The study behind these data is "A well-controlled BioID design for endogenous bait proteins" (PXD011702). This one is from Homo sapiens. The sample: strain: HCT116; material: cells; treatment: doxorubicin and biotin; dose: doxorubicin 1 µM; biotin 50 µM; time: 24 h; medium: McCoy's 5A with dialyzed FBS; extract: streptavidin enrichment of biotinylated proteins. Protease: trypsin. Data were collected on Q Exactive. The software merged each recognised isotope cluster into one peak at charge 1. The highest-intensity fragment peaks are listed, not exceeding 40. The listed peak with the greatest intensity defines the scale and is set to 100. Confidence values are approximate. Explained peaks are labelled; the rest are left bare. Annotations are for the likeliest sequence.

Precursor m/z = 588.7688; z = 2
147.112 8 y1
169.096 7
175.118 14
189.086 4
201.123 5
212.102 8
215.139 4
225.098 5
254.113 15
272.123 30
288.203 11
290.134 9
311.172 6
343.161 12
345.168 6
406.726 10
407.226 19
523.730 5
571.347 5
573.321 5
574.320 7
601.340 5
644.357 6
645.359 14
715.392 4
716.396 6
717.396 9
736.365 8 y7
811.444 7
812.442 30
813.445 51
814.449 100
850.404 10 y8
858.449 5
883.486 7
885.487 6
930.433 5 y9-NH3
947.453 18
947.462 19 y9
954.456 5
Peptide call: NDPNAQGDAFK (good, 85%)
Elemental formula: C49H73N15O19
Calculated monoisotopic mass: 1175.5207 Da
Error: +2.0 ppm
Backbone bonds with an ion: 4 of 10
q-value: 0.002
Protein match: U1 small nuclear ribonucleoprotein 70 kDa (SNRNP70, P08621)
Location: 93-103
Residues whose order the peaks leave open: N1-D2, A5-F10